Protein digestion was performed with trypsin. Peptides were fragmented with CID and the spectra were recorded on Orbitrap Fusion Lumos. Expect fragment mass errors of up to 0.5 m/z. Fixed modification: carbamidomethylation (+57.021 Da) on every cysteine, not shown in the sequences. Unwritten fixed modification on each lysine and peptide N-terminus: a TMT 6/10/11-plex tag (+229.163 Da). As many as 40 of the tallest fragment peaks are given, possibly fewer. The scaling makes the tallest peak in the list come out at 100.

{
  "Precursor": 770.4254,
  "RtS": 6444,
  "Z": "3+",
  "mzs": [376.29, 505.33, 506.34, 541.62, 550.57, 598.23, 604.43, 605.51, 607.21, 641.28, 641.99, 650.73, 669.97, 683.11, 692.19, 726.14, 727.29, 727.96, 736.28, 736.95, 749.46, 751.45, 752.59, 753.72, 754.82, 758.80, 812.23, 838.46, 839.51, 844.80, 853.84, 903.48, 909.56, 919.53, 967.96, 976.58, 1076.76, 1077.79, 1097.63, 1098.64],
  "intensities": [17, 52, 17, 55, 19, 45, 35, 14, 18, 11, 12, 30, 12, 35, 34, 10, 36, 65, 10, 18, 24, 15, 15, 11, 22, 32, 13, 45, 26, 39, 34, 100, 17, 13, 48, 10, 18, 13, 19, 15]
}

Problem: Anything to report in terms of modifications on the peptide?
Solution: The answer is yes: oxidation on M14.

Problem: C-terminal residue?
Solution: Residue: lysine (K).

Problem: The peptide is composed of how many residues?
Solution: 17 residues in total.

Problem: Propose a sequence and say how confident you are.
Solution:
  VNTHGIFTISTASM(+15.99)VEK | 99%

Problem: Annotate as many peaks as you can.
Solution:
376.29,y1+
505.33,y2+
506.34,y2+ 13C
550.57,b8++
604.43,y3+
605.51,y3+ 13C
607.21,b9++
650.73,b10++
751.45,y4+
838.46,y5+
839.51,y5+ 13C
853.84,b14++
909.56,y6+
967.96,b16++
1097.63,y8+
1098.64,y8+ 13C

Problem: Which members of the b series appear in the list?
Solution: b8, b9, b10, b14 and b16.